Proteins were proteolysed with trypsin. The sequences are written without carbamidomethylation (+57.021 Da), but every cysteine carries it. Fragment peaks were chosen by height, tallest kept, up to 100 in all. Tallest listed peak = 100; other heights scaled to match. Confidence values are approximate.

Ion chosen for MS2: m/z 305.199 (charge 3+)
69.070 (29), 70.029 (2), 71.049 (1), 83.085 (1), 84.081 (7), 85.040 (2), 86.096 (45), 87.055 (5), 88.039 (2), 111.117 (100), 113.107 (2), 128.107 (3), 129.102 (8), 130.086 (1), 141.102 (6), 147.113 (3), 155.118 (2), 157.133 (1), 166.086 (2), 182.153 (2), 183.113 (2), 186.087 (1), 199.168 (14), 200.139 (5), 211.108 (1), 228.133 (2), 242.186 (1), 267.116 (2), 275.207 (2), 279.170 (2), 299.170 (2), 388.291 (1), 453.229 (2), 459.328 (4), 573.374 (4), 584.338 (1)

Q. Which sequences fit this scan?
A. NIINALKK - near certain

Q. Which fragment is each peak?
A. {"147.113": "y1", "275.207": "y2", "388.291": "y3", "459.328": "y4", "573.374": "y5", "228.133": "b2", "129.102": "y1-H2O", "130.086": "y1-NH3", "211.108": "b2-NH3", "87.055": "a1", "200.139": "a2", "299.170": "internal-INA", "84.081": "immonium K-NH3", "86.096": "immonium L/I"}

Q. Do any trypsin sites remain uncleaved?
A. 1, after K7.